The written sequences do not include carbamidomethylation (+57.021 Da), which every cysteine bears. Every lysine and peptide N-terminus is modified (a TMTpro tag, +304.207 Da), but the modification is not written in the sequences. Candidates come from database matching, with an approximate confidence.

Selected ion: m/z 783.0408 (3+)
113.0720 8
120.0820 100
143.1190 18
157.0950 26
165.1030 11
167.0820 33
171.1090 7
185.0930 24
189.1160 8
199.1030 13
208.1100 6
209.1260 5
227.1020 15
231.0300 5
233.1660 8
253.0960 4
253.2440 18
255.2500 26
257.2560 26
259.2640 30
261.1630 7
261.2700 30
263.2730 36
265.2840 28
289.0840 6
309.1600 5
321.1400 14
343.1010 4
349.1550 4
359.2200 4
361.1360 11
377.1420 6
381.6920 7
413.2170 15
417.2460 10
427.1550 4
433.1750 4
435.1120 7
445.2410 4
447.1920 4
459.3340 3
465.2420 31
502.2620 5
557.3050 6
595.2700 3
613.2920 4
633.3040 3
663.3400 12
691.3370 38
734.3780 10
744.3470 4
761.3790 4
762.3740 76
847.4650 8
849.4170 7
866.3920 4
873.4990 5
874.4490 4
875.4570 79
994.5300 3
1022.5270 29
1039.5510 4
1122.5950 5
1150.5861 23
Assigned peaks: 349.1550 [y3] | 465.2420 [b1] | 691.3370 [b3] | 762.3740 [b4] | 875.4570 [b5] | 1022.5270 [b6] | 1150.5861 [b7] | 663.3400 [a3] | 734.3780 [a4] | 847.4650 [a5] | 994.5300 [a6] | 1122.5950 [a7] | 157.0950 [internal-PS-CO] | 167.0820 [internal-PS-H2O] | 185.0930 [internal-PS] | 227.1020 [internal-PE] | 445.2410 [internal-PSFL] | 502.2620 [internal-PSFLG] | 633.3040 [internal-PSFLGM] | 120.0820 [immonium F]
Ranked matches:
#1 CPEALFQPSFLGMESCGI: very likely, 90%
PTMs: only the fixed ones | Monoisotopic mass: 2346.1019 Da | Share of listed intensity explained: 54% | Measured neutral mass: 2346.101 Da

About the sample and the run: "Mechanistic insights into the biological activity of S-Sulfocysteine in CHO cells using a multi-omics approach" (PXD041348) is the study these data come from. This sample is of Cricetulus griseus origin. Conditions of this sample: run type: fraction series; strain: CHO-K1 GS; material: cells; extract: tryptic peptides, high pH reversed-phase fraction; fraction: fraction 3. Protease used: trypsin. Source instrument: timsTOF Pro.